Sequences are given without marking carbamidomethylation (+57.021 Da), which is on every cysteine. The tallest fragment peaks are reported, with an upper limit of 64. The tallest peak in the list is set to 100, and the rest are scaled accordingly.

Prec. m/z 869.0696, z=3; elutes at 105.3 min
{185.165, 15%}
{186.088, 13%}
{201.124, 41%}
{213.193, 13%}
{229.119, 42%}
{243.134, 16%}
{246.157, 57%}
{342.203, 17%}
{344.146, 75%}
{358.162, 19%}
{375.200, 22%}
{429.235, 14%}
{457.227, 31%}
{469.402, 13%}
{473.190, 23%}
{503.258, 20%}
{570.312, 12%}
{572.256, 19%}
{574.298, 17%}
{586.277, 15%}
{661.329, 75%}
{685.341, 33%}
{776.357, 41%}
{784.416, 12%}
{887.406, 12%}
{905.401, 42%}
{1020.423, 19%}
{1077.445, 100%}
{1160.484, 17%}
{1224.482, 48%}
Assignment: LDDLEVLVGLANEM[Oxidation]GDEDSAQEAR
Estimated confidence: high, 99%
Modifications: oxidation on M14
Molecular formula: C106H173N29O45S
Monoisotopic mass: 2604.1861 Da
Precursor mass error: +0.3 ppm
Matched intensity: 89%
Bonds covered: 15 of 23
Precursor neutral mass: 2604.187 Da
Peak assignments:
{185.165, 15%} (?)
{186.088, 13%} (int AN)
{201.124, 41%} (a2)
{213.193, 13%} (?)
{229.119, 42%} (b2)
{243.134, 16%} (int LE)
{246.157, 57%} (y2)
{342.203, 17%} (int LEV)
{344.146, 75%} (b3)
{358.162, 19%} (int DLE)
{375.200, 22%} (y3)
{429.235, 14%} (a4)
{457.227, 31%} (b4)
{469.402, 13%} (?)
{473.190, 23%} (int DDLE)
{503.258, 20%} (y4)
{570.312, 12%} (?)
{572.256, 19%} (?)
{574.298, 17%} (y5)
{586.277, 15%} (b5)
{661.329, 75%} (y6)
{685.341, 33%} (b6)
{776.357, 41%} (y7)
{784.416, 12%} (?)
{887.406, 12%} (?)
{905.401, 42%} (y8)
{1020.423, 19%} (y9)
{1077.445, 100%} (y10)
{1160.484, 17%} (y11-64)
{1224.482, 48%} (y11)

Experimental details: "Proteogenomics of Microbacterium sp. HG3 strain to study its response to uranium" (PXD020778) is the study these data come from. Species sampled: Microbacterium sp. Sample details: strain: HG3. Digestion was done with trypsin. Which instrument? Q Exactive HF.